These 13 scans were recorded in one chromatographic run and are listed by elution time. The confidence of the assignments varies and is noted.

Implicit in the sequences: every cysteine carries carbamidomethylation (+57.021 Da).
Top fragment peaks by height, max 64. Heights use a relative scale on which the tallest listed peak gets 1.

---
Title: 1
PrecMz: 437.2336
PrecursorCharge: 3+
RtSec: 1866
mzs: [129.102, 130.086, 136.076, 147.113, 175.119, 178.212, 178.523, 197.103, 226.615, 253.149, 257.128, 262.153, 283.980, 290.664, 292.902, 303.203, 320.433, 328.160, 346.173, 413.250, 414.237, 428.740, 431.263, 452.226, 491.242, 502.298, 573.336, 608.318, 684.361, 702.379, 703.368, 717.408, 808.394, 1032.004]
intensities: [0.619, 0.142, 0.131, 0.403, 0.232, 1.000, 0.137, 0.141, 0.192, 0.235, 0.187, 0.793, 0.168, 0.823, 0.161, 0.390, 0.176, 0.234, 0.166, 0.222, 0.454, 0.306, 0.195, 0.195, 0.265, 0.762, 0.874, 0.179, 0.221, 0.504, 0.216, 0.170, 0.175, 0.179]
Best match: HK(+114.04)EVEAAQGVK (very strong, 99%)
Peak labels:
- 129.102: y1-18
- 130.086: y1-17
- 147.113: y1
- 303.203: y3
- 328.160: AAQG internal
- 413.250: y4-18
- 414.237: y4-17
- 431.263: y4
- 491.242: b3-18
- 502.298: y5
- 573.336: y6
- 608.318: b4
- 684.361: y7-18
- 702.379: y7
- 808.394: b6

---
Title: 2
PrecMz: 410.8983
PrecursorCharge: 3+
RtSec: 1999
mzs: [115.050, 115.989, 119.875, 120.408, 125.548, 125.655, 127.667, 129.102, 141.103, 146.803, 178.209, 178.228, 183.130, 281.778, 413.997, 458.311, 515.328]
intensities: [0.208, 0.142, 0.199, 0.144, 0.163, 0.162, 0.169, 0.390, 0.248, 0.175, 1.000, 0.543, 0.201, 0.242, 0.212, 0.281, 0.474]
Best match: KDK(+114.04)ETGGILR (weak, 50%) / K(+114.04)DKETGGILR (very weak, 5%)
Peak labels (best match):
- 458.311: y4
- 515.328: y5

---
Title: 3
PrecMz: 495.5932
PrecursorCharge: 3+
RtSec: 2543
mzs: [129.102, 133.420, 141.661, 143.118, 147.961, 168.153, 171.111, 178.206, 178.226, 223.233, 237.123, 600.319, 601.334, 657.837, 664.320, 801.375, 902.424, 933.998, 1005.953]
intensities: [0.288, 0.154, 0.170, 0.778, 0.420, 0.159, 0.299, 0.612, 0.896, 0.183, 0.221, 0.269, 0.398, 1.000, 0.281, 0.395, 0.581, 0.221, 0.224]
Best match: AVDALLTHCK(+114.04)SR (strong, 90%)
Peak labels:
- 143.118: a2
- 171.111: b2
- 600.319: y9^2
- 657.837: y10^2
- 664.320: y4
- 801.375: y5
- 902.424: y6

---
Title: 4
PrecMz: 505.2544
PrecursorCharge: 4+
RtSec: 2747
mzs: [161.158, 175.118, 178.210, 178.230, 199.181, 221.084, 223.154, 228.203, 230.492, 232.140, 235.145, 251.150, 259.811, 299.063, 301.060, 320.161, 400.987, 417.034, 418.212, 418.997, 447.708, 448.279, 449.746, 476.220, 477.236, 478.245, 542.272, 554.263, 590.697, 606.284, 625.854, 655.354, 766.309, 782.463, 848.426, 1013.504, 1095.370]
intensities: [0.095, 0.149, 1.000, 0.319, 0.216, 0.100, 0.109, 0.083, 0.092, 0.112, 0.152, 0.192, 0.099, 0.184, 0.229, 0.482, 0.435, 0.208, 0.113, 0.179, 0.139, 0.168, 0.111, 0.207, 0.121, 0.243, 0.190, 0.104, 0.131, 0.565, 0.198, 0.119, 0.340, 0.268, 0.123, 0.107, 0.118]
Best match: HLYQIEKPCK(+114.04)EAMTR (moderate, 70%) / HLYQIEK(+114.04)PCKEAMTR (very weak, 20%)
Peak labels (best match):
- 175.118: y1
- 223.154: a2
- 251.150: b2
- 478.245: y4
- 542.272: b4
- 655.354: b5

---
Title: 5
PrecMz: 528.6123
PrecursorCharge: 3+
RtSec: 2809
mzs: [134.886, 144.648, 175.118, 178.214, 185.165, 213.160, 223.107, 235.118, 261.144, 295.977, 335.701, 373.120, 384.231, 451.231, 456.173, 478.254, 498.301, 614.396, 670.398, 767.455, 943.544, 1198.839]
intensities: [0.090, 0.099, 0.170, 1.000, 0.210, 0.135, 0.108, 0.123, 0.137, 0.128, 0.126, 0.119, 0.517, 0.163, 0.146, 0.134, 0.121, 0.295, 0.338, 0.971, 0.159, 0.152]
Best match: IVEQDTMPPK(+114.04)GVR (strong, 90%)
Peak labels:
- 175.118: y1
- 185.165: a2
- 213.160: b2
- 335.701: y5^2
- 384.231: y6^2
- 670.398: y5
- 767.455: y6

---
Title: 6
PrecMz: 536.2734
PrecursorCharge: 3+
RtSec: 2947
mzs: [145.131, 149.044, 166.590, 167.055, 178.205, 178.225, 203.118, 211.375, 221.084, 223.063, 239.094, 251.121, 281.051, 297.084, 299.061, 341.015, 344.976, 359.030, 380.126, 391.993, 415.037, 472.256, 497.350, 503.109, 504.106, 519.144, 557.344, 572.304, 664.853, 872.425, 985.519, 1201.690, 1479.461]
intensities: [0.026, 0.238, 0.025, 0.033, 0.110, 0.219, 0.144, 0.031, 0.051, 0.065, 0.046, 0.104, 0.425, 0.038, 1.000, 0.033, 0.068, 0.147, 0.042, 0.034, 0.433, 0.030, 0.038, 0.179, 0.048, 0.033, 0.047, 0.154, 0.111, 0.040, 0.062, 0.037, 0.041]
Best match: FMTK(+114.04)IYHPNVDK (strong, 90%)
Peak labels:
- 251.121: a2
- 572.304: y5
- 664.853: y10^2
- 872.425: y7
- 985.519: y8

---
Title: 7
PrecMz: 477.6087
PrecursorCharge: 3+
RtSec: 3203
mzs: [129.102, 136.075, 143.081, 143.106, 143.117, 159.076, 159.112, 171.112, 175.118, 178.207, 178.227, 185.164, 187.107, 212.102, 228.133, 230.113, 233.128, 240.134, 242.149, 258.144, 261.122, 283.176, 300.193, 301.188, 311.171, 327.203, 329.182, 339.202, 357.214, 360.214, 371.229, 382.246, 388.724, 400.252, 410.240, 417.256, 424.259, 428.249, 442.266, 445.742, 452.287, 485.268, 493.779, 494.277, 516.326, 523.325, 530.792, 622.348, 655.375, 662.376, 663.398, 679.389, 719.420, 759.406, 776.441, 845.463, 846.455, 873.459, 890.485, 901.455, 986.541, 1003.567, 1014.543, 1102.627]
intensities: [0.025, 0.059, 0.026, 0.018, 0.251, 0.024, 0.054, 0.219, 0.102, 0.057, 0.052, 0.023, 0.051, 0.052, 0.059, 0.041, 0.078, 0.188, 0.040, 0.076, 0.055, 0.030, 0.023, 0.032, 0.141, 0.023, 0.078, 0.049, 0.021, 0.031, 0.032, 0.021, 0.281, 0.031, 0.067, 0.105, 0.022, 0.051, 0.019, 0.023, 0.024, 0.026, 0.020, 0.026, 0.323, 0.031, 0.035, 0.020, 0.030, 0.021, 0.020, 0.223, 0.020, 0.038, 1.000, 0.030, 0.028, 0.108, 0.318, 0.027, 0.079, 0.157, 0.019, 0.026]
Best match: VAASVLNPYVK(+114.04)R (very strong, 99%)
Peak labels:
- 136.075: immonium Y
- 143.081: AA internal
- 143.117: a2
- 159.076: AS internal
- 159.112: SV-28 internal
- 171.112: b2
- 175.118: y1
- 187.107: SV internal
- 212.102: NP internal
- 228.133: LN internal
- 230.113: AAS internal
- 233.128: PY-28 internal
- 240.134: ASV-18 internal
- 242.149: b3
- 258.144: ASV internal
- 261.122: PY internal
- 300.193: SVL internal
- 301.188: a4
- 311.171: b4-18
- 327.203: VLN internal
- 329.182: b4
- 371.229: ASVL internal
- 388.724: y5^2
- 400.252: a5
- 410.240: b5-18
- 417.256: y2
- 428.249: b5
- 445.742: y6^2
- 493.779: y7-17^2
- 516.326: y3
- 523.325: b6-18
- 622.348: y10-17^2
- 655.375: b7
- 679.389: y4
- 759.406: y5-17
- 776.441: y5
- 873.459: y6-17
- 890.485: y6
- 986.541: y7-17
- 1003.567: y7
- 1102.627: y8

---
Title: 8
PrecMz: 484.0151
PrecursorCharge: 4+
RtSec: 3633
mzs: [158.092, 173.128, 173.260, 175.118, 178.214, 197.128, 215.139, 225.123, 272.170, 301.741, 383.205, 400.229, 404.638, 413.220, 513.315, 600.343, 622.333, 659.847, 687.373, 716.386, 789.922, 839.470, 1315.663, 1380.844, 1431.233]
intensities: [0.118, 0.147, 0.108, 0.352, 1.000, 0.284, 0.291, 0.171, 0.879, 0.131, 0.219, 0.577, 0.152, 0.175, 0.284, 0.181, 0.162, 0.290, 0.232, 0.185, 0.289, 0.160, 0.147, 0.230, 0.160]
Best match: EIEVKK(+114.04)EYLSSLQPR (weak, 45%) / EIEVK(+114.04)KEYLSSLQPR (weak, 40%)
Peak labels (best match):
- 158.092: y1-17
- 175.118: y1
- 215.139: a2
- 225.123: b2-18
- 272.170: y2
- 383.205: y3-17
- 400.229: y3
- 513.315: y4
- 600.343: y5
- 687.373: y6

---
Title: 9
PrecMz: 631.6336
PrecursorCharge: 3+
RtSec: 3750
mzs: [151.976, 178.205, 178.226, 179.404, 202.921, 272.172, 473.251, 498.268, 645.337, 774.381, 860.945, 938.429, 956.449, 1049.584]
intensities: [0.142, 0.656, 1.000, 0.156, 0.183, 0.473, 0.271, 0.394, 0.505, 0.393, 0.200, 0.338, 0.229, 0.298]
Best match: VK(+114.04)MPEQEYEFPEPR (strong, 90%)
Peak labels:
- 272.172: y2
- 473.251: b3
- 498.268: y4
- 645.337: y5
- 774.381: y6
- 956.449: b7

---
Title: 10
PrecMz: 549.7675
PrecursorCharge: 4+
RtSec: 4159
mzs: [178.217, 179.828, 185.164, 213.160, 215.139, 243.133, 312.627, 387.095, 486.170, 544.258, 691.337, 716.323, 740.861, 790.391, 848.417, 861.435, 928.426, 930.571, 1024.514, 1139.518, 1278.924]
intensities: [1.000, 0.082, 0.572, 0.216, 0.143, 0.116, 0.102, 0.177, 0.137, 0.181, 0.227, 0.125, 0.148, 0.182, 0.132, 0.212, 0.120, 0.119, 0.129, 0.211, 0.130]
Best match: VIECDVVK(+114.04)DYAFVHMEK (strong, 90%)
Peak labels:
- 185.164: a2
- 213.160: b2
- 215.139: IE-28 internal
- 243.133: IE internal
- 544.258: y4
- 691.337: y10^2
- 716.323: b6
- 740.861: y11^2
- 790.391: y6
- 861.435: y7
- 1139.518: y9

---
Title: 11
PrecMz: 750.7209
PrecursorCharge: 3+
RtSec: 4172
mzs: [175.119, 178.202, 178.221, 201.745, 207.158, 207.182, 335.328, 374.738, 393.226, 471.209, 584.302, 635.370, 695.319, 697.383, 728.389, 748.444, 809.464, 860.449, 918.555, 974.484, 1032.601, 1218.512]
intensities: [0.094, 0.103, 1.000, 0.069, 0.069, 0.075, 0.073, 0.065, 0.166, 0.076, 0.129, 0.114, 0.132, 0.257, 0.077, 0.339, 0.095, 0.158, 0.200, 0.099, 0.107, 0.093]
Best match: RGPCIIYNEDNGIIK(+114.04)AFR (very strong, 99%)
Peak labels:
- 175.119: y1
- 393.226: y3
- 471.209: b4
- 584.302: b5
- 635.370: y4
- 695.319: b12^2
- 697.383: b6
- 748.444: y5
- 860.449: b7
- 918.555: y7
- 974.484: b8
- 1032.601: y8

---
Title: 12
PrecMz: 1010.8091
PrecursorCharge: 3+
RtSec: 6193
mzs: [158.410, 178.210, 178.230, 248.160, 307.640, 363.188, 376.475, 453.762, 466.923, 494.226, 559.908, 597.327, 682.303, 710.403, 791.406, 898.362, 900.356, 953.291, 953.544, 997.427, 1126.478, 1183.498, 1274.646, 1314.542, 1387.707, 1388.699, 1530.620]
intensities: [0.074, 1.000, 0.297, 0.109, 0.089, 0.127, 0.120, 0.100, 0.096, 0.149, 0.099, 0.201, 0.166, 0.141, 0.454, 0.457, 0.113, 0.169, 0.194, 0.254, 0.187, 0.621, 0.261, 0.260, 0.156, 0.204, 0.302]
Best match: SGAK(+114.04)YGLPDSLAILSEMGEVTDGMMDTK (strong, 90%)
Peak labels:
- 248.160: y2
- 363.188: y3
- 494.226: y4
- 597.327: PDSLAI internal
- 682.303: y6
- 791.406: b7
- 898.362: y8
- 997.427: y9
- 1126.478: y10
- 1183.498: y11
- 1274.646: b12
- 1314.542: y12
- 1387.707: b13
- 1388.699: b13+i
- 1530.620: y14

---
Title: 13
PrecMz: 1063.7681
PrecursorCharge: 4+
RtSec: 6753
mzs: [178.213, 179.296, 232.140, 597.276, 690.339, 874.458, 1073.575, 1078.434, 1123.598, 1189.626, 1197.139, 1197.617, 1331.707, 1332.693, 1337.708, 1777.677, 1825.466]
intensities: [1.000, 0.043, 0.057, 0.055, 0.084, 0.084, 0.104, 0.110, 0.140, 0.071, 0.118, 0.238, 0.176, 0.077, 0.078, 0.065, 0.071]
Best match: TTDEELEEMLESGNPAIFTSGIIDSQISK(+114.04)QALSEIEGR (weak, 60%)
Peak labels:
- 232.140: y2
- 690.339: y6
- 874.458: y8
- 1078.434: b9
- 1123.598: y20^2
- 1197.139: y21^2
- 1331.707: y11
- 1337.708: y24^2

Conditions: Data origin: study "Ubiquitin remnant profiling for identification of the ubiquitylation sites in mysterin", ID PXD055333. Material from Homo sapiens was analysed. Sample conditions: strain: HEK293T; material: cells; genotype: mysterin RING finger and RZ finger mutant (H4014N/H4509A) overexpression; extract: K-ε-GG ubiquitin remnant peptide enrichment. The digest was prepared with trypsin. Acquisition details: instrument Orbitrap Fusion Lumos, fragmentation HCD.